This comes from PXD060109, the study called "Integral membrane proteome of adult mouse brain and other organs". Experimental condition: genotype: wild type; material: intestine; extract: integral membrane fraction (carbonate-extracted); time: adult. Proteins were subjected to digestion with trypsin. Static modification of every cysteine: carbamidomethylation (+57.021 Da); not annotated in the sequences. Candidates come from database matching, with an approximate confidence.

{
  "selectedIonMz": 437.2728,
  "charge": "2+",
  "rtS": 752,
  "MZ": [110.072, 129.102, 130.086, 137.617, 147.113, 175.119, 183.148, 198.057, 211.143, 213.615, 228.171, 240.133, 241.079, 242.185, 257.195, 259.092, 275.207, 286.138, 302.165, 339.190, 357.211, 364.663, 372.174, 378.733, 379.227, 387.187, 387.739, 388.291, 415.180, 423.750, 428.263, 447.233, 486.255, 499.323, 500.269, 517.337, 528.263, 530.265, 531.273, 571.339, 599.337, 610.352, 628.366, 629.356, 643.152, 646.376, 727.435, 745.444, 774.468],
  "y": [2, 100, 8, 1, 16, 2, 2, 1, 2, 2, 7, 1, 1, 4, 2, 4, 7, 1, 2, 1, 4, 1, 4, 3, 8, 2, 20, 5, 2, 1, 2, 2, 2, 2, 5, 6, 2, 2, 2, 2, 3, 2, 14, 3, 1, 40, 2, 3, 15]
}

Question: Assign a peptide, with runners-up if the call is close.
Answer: VKEEIKK (near certain)

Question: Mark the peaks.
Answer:
129.102: y1-H2O
130.086: y1-NH3
147.113: y1
211.143: b2-NH3
228.171: b2
242.185: IK internal
257.195: y2-H2O
259.092: EE internal
275.207: y2
357.211: b3
372.174: EEI internal
378.733: y6-H2O²⁺
379.227: y6-NH3²⁺
387.187: KEE internal
387.739: y6²⁺
388.291: y3
486.255: b4
499.323: y4-H2O
500.269: KEEI internal
517.337: y4
599.337: b5
628.366: y5-H2O
646.376: y5
727.435: b6
774.468: y6

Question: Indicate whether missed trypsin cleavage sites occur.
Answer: Uncut after K2 and K6; total 2.

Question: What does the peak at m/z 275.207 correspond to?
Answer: The signal at m/z 275.207 corresponds to y2, namely the last 2 residues (KK), charge 1+.